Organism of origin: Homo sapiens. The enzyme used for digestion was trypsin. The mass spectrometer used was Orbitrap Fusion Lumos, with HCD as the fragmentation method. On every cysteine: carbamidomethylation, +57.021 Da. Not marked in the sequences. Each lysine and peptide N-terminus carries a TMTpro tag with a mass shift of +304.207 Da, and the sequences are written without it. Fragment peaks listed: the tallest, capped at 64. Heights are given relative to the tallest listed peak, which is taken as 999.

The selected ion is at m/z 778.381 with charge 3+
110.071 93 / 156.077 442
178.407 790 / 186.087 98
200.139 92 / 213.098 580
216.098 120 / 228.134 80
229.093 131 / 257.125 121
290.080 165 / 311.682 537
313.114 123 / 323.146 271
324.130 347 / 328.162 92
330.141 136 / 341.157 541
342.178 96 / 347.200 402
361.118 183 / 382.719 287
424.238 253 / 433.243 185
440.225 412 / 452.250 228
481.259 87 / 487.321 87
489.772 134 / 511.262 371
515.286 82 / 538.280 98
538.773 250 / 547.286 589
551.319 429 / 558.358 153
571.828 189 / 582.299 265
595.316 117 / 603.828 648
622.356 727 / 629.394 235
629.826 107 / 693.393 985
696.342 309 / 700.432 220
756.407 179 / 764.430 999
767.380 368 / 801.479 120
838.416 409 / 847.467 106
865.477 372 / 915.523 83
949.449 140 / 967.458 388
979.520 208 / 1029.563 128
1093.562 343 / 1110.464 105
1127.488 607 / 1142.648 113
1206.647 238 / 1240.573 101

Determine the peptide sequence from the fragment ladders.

The precursor ion (m/z 778.381, charge 3+) has a neutral mass of 2332.121 Da.

For the y series, read from the C-terminus and start from water plus a proton (19.018):
y1 156.077: +137.059 = H
y2 213.098: +57.021 = G
y3 341.157: +128.059 = Q
y4 440.225: +99.068 = V
y5 511.262: +71.037 = A
y6 582.299: +71.037 = A
y7 696.342: +114.043 = N
y8 767.380: +71.038 = A
y9 838.416: +71.036 = A
y10 967.458: +129.042 = E
y11 1127.488: +160.030 = C(+57.02)
y12 1240.573: +113.085 = L/I
Spacing between the final y ion and MH+: 1092.56 = unidentified residues

b series, N-terminal residue first, counted from a proton (1.007):
b1 452.250: +451.243 = M(+15.99) with the terminal +304.21
b2 551.319: +99.069 = V
b3 622.356: +71.037 = A
b4 693.393: +71.037 = A
b5 764.430: +71.037 = A
b6 865.477: +101.047 = T
b7 979.520: +114.043 = N
b8 1093.562: +114.042 = N
b9 1206.647: +113.085 = L/I

Peptide matched to the spectrum: M(+15.99)VAAATNNLCEAANAAVQGH, computed mass 2332.122 Da. These steps cannot tell L from I.

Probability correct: 99%
Identified fragments: [(156.077, "y1"), (213.098, "y2"), (341.157, "y3"), (440.225, "y4"), (511.262, "y5"), (582.299, "y6"), (696.342, "y7"), (767.380, "y8"), (838.416, "y9"), (967.458, "y10"), (1127.488, "y11"), (1240.573, "y12"), (452.250, "b1"), (551.319, "b2"), (622.356, "b3"), (693.393, "b4"), (764.430, "b5"), (865.477, "b6"), (979.520, "b7"), (1093.562, "b8"), (1206.647, "b9"), (323.146, "y3-H2O"), (324.130, "y3-NH3"), (949.449, "y10-H2O"), (1110.464, "y11-NH3"), (487.321, "b2-CH4SO"), (558.358, "b3-CH4SO"), (629.394, "b4-CH4SO"), (700.432, "b5-CH4SO"), (801.479, "b6-CH4SO"), (847.467, "b6-H2O"), (915.523, "b7-CH4SO"), (1029.563, "b8-CH4SO"), (1142.648, "b9-CH4SO"), (186.087, "AN internal"), (200.139, "NL-CO internal"), (216.098, "TN internal"), (228.134, "NL internal"), (229.093, "NN internal"), (257.125, "AAN internal"), (290.080, "CE internal"), (328.162, "AANA internal"), (330.141, "TNN internal"), (342.178, "NNL internal"), (361.118, "CEA internal"), (110.071, "Imm-H")]